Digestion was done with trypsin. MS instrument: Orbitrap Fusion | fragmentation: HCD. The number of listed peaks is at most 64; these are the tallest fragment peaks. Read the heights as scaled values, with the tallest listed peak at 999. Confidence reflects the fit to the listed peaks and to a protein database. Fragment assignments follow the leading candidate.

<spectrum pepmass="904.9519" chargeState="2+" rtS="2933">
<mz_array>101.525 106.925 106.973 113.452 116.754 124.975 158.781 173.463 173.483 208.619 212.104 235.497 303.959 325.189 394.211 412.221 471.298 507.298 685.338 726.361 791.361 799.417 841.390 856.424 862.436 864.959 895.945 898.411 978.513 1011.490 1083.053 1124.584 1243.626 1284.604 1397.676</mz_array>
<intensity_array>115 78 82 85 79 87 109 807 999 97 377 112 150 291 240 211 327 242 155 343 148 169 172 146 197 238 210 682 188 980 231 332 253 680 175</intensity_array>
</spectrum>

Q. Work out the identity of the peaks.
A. b2+ = 212.104; b3+ = 325.189; b4-H2O+ = 394.211; b4+ = 412.221; b5-H2O+ = 507.298; b6+ = 685.338; y6+ = 726.361; y14++ = 799.417; y7+ = 841.390; y15++ = 856.424; prec-H2O++ = 895.945; y8+ = 898.411; y9+ = 1011.490; y10+ = 1124.584; y11+ = 1284.604; y12+ = 1397.676

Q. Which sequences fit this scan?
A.
#1 PNLSIC(+57.02)ILGDAHDLDR - firm, 99%